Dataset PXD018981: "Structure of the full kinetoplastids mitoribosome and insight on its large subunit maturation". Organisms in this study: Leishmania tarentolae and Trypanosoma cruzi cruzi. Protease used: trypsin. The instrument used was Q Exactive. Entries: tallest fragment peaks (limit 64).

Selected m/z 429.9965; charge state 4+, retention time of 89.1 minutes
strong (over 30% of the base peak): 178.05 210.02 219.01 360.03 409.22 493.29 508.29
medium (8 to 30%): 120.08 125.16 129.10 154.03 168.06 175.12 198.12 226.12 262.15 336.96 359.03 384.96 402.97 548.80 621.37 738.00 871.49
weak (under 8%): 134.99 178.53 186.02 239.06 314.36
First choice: KIDGLTKDPQLVFSR, 90%
Mods: none | Molecular formula: C77H129N21O23 | Calculated mass: 1715.9570 Da | Matched intensity: 29% | Measured neutral mass: 1715.957 Da | Order not fixed by the main ion series: K1-D8, P9-Q10
Annotated peaks:
120.08  immonium F
175.12  y1
262.15  y2
409.22  y3
508.29  y4
548.80  b10++
621.37  y5
871.49  b8